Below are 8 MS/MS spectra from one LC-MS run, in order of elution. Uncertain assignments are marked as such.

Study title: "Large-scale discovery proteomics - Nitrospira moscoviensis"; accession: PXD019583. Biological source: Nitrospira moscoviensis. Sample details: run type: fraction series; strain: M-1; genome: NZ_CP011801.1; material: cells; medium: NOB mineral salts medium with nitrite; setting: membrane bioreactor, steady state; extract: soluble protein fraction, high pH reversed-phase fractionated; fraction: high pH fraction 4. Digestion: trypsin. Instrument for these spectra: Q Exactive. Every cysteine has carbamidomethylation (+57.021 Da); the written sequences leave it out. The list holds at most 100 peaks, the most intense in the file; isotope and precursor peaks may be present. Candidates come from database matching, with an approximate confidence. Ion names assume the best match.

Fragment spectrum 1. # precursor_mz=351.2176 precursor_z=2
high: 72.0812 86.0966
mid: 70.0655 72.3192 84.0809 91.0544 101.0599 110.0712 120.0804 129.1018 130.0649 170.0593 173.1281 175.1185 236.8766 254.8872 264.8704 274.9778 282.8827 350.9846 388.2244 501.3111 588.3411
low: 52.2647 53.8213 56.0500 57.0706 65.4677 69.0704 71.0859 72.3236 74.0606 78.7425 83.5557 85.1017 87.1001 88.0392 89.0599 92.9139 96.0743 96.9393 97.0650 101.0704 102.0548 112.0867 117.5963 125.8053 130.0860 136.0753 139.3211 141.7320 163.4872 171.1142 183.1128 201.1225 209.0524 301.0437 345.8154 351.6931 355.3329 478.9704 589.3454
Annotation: L/I immonium = 86.10; V immonium = 72.08; y6 = 588.34; y4 = 388.22; y1 = 175.12; a2 = 173.13; y5 = 501.31; b2 = 201.12; y6 iso1 = 589.35; L/I immonium iso1 = 87.10; R-17 immonium = 112.09; b2-18 = 183.11
Candidates:
1. ISLGGVR [fairly high]

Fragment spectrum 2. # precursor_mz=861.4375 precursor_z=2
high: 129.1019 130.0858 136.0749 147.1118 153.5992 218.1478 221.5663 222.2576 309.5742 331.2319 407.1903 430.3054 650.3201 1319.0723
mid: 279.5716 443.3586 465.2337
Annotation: y1-18 = 129.10; y1 = 147.11; Y immonium = 136.07; y2 = 218.15; y3 = 331.23; b5 = 650.32; y1-17 = 130.09; b3 = 407.19; y4 = 430.31
Candidates:
1. YKDDKTNTYYVLAK [fairly high]

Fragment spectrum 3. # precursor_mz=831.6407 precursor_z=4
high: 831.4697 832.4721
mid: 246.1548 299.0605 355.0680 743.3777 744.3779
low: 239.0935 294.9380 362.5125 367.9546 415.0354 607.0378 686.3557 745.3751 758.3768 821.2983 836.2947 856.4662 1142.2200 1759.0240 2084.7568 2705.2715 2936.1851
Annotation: y2 = 246.15; y8 = 743.38; y8 iso1 = 744.38; y7 = 686.36; y9 = 856.47; b8 = 758.38; y8 iso2 = 745.38
Candidates:
1. AIRSEGGSPGDTGPTCTPVPAAGGNCLGPTQGGAR [low]

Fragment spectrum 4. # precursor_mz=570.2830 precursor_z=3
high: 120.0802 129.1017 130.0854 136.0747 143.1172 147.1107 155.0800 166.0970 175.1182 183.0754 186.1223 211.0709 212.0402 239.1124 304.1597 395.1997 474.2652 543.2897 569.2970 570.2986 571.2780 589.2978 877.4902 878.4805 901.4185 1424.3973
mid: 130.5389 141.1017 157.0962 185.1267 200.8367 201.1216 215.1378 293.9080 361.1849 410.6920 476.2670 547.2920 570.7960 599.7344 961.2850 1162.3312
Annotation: y1 = 175.12; F immonium = 120.08; y4 = 474.27; y5 = 589.30; y8-17 = 901.42; b6 = 547.29; b5 = 476.27; y3 = 361.18; a2 = 141.10
Candidates:
1. APGHLAFPSNQDLADR [fairly high]

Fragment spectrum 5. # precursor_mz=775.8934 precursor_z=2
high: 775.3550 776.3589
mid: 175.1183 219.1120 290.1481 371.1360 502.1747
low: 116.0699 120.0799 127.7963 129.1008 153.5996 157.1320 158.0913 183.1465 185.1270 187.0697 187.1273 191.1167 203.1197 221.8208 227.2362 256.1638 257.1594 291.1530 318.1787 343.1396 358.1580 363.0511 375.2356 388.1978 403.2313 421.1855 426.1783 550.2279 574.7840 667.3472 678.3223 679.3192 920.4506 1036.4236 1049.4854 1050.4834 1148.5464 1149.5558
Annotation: b3 = 290.15; b2 = 219.11; F immonium = 120.08; y1-18 = 129.10; y9 = 1148.55; y8 = 1049.49; y4 = 550.23; a2 = 191.12; y9 iso1 = 1149.56; a4 = 375.24; y5 = 678.32; y3 = 421.19; y8 iso1 = 1050.48; b3 iso1 = 291.15; b4 = 403.23; internal AAI = 256.16; y7 = 920.45; y9(2+) = 574.78; internal VEE = 358.16
Candidates:
1. FAAIVEEIKECNK [high]

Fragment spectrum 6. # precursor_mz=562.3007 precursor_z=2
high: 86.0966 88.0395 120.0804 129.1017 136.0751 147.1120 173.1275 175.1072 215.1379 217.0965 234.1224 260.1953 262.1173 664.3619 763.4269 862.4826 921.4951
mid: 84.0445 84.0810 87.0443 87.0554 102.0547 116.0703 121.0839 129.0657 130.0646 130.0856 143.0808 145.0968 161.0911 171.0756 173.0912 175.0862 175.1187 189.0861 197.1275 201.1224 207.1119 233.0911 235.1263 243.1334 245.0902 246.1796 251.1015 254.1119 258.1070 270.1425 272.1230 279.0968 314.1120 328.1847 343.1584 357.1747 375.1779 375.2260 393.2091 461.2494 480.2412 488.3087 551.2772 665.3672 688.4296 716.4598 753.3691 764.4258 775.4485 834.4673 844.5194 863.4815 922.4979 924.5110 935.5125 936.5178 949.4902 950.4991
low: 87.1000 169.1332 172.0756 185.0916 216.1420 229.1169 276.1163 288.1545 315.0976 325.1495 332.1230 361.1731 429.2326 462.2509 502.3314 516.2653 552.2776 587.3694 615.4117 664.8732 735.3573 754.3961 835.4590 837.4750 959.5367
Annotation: a2 = 234.12; L/I immonium = 86.10; F immonium = 120.08; y2 = 260.20; y1 = 147.11; D immonium = 88.04; y1-18 = 129.10; b2 = 262.12; y8 = 862.48; y3 = 375.23; y1-17 = 130.09; y4 = 488.31; K-17 immonium = 84.08; b2-17 = 245.09; y8 iso1 = 863.48; internal SST-18 = 258.11; a1 = 87.06; y7 = 775.45; a2 iso1 = 235.13; y6 = 688.43; internal STV-18 = 270.14; internal VID = 328.18; F immonium iso1 = 121.08; b3-17 = 332.12; internal TVID = 429.23; y5 = 587.37; L/I immonium iso1 = 87.10; internal STV = 288.15; internal SST = 276.12
Candidates:
1. NFSSTVIDLK [high]
Probably mixed in: YDGATILLTR [z=2] - y1 = 175.12; b2 = 279.10; y4 = 502.33; y5 = 615.41; y6 = 716.46; y8 = 844.52

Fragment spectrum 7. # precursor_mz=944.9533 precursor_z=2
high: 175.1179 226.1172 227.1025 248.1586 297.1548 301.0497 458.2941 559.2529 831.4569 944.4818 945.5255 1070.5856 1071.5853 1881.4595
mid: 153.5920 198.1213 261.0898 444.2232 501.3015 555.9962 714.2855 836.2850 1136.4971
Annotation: y11 = 1070.59; y4 = 458.29; internal PQA = 297.15; internal PQAFD = 559.25; y11 iso1 = 1071.59; y8 = 831.46; y2 = 248.16; b2 = 261.09; internal PQAF = 444.22
Candidates:
1. MEPQAFDPAASSAQPLTK [fairly high]

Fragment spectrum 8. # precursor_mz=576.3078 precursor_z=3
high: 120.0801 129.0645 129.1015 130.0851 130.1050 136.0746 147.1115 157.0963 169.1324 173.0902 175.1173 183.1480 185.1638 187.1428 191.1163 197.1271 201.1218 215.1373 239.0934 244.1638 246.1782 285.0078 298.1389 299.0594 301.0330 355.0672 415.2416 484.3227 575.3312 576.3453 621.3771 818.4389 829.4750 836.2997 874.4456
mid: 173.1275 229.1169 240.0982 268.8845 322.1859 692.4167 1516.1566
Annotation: b2 = 129.06; y1 = 175.12; y7 = 829.48; y7(2+) = 415.24; y5 = 621.38; y4 = 484.32; y6 = 692.42
Candidates:
1. GAEDIEAVIHAHPLVR [fairly high]